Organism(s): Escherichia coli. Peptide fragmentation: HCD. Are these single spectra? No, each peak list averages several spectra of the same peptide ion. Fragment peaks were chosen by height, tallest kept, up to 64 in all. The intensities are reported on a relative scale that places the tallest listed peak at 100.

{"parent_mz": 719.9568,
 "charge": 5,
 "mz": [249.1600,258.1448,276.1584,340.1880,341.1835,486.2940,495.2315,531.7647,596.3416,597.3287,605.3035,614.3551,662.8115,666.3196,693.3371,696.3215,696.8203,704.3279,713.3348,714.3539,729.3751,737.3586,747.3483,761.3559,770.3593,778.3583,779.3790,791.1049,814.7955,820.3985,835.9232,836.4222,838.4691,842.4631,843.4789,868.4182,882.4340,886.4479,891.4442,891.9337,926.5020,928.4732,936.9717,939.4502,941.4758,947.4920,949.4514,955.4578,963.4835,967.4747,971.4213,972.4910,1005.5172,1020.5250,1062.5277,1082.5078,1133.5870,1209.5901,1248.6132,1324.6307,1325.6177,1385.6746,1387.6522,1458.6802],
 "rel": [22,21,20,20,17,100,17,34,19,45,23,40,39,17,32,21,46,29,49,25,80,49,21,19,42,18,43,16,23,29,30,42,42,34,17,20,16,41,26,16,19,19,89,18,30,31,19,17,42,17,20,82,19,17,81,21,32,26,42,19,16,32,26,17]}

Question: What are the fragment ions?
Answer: 486.29 -> y4; 936.97 -> y17++; 972.49 -> y18++; 1062.53 -> b10; 729.38 -> y6; 713.33 -> b13++; 737.36 -> b7; 597.33 -> y5-NH3; 779.38 -> y14++; 836.42 -> y15++ M+1; 1248.61 -> y11; 770.36 -> b14++; 886.45 -> y16++; 614.36 -> y5; 662.81 -> b12++; 842.46 -> y7; 531.76 -> b10++; 693.34 -> y12++; 1133.59 -> y10; 1385.67 -> y12; 947.49 -> b9; 835.92 -> y15++; 704.33 -> b13-H2O++; 1209.59 -> b11; 605.30 -> b11++; 258.14 -> y2-H2O; 340.19 -> int(PLE); 276.16 -> y2; 596.34 -> y5-H2O; 761.36 -> b14-H2O++; 1005.52 -> y8; 1324.63 -> b12; 843.48 -> y7 M+1; 1020.53 -> y19-NH3++; 666.32 -> b6; 1325.62 -> b12 M+1

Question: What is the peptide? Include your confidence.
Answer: IENATHAPLDFDTNIATTITAHDAGYIDQPLEK
Probability correct: 0.99

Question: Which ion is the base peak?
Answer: What appears at m/z 486.2940 is y4, namely the last 4 residues (PLEK), charge 1+.

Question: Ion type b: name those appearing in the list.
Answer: b6, b7, b9, b10, b11, b12, b13 and b14.